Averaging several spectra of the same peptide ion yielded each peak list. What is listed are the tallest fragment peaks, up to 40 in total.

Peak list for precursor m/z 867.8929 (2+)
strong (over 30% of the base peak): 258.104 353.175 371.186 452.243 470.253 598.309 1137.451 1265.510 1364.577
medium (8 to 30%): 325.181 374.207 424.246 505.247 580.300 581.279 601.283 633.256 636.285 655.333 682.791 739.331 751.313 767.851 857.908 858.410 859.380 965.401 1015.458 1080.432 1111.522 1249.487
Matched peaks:
| m/z | ion |
|---|---|
| 374.207 | y3 |
| 505.247 | y4 |
| 636.285 | y5 |
| 751.313 | y6 |
| 965.401 | y8 |
| 1080.432 | y9 |
| 1137.451 | y10 |
| 1265.510 | y11 |
| 633.256 | y11²⁺ |
| 1364.577 | y12 |
| 682.791 | y12²⁺ |
| 739.331 | y13²⁺ |
| 258.104 | b2 |
| 371.186 | b3 |
| 470.253 | b4 |
| 598.309 | b5 |
| 655.333 | b6 |
| 353.175 | b3-H2O |
| 452.243 | b4-H2O |
| 580.300 | b5-H2O |
| 581.279 | b5-NH3 |
Best hit: EQIVQGDVDDMMAQR
Assignment confidence: very strong
Modifications: none; Elemental formula: C69H115N21O27S2; Explained intensity: 82%; Bonds covered: 10 of 14

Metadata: Biological source: Zea mays. Tandem mass spectra were obtained by CID.